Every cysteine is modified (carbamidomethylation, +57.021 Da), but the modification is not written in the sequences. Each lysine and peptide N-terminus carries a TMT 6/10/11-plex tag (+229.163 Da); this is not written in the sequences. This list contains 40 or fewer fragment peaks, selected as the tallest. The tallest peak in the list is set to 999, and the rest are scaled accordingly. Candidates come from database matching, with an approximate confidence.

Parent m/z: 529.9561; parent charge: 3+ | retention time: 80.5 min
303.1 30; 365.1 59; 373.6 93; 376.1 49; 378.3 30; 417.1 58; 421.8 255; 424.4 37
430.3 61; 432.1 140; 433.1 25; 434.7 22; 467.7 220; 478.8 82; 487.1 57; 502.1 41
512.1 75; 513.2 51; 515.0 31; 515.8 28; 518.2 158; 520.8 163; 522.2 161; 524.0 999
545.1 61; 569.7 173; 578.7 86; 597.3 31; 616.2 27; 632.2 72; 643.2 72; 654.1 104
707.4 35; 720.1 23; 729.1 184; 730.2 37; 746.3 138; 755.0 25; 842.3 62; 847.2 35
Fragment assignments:
y2 303.1
y3 432.1
y4 545.1
y5 632.2
y6 746.3
y6++ 373.6
y7++ 430.3
b4 616.2
b5 729.1
b6++ 421.8
b7++ 478.8
b8++ 522.2
b9++ 578.7
b10++ 643.2
b11++ 707.4
b9-H2O++ 569.7
parent-H2O+++ 524.0
y3 M+1 433.1
b5 M+1 730.2
Possible identities: {"DVDGLLNSLEQR": "very high, 99%"}
Modifications: only the fixed ones
Error: -0.1 ppm
Share of listed intensity explained: 67%
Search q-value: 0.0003
Species: Mus musculus
Observed mass: 1586.846 Da
Order not fixed by the main ion series: D1-G4

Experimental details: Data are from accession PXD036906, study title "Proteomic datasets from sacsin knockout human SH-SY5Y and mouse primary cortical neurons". The sample under study is from Mus musculus. The protease used was trypsin. Which fragmentation method? CID. Fragment masses are of low resolution, good to about 0.5 m/z.